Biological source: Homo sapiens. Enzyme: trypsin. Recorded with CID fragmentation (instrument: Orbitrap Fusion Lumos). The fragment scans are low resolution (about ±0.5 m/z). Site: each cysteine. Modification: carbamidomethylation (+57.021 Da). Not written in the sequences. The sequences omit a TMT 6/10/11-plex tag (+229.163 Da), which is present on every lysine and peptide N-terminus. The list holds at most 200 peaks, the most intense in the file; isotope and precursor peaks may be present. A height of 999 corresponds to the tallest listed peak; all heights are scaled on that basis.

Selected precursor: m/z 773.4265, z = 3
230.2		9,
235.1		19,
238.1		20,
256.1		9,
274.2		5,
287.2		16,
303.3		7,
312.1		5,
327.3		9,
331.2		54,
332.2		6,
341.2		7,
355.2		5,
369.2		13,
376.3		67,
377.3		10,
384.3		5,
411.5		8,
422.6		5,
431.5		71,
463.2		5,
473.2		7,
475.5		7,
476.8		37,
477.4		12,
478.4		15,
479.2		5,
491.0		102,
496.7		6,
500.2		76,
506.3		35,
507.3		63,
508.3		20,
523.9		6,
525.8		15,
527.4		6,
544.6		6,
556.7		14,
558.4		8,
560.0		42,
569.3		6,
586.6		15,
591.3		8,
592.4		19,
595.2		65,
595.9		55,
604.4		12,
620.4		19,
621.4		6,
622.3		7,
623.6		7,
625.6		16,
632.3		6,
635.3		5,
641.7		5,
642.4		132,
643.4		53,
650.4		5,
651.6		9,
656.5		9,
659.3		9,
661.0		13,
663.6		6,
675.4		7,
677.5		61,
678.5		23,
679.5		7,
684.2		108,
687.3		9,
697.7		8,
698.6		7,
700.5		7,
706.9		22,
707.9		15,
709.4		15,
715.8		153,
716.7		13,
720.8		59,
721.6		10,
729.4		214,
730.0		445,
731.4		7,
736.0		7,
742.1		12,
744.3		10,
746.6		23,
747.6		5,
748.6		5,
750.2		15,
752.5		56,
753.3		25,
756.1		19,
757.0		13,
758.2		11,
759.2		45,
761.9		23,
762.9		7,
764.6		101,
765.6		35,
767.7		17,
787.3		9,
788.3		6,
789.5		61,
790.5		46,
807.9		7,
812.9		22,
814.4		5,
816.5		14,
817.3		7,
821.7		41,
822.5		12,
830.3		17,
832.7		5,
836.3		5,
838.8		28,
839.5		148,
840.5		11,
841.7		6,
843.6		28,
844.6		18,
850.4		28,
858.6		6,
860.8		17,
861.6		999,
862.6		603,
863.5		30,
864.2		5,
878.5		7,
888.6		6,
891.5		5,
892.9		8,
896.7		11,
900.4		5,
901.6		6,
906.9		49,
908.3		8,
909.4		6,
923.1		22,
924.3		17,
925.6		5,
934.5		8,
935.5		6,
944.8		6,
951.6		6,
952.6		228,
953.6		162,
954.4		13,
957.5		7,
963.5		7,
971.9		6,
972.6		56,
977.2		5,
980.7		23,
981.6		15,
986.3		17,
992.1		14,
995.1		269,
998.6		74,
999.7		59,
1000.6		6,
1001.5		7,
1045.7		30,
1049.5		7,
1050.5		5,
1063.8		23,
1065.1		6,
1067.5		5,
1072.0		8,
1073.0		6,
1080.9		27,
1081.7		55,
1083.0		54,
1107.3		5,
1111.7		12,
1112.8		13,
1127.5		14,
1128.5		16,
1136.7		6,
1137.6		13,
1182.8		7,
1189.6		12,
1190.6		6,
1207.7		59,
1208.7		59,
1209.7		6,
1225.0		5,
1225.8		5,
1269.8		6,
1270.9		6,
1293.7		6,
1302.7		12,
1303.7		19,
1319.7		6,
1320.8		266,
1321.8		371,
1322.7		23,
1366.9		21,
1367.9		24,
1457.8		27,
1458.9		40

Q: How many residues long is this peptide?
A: The peptide is 17 residues long.

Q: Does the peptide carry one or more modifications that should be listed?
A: Negative.

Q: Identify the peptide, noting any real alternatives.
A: TPVDFYPSALHPSGLMK
Certainty: very high

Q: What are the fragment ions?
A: 331.2 b1, 376.3 y1, 377.3 y1+i, 431.5 y6(2+), 491.0 y7-18(2+), 507.3 y2, 508.3 y2+i, 642.4 b4, 643.4 b4+i, 677.5 y4, 678.5 y4+i, 684.2 y11(2+), 729.4 b11(2+), 746.6 y5-18, 747.6 y5-18+i, 764.6 y5, 789.5 b5, 821.7 b13(2+), 843.6 y6-18, 844.6 y6-18+i, 861.6 y6, 862.6 y6+i, 952.6 b6, 953.6 b6+i, 998.6 y7, 999.7 y7+i, 1207.7 b9, 1320.8 b10, 1366.9 y11, 1457.8 b11

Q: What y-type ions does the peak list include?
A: y1, y2, y4, y5, y6, y7 and y11.

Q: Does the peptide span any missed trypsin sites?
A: The peptide contains none.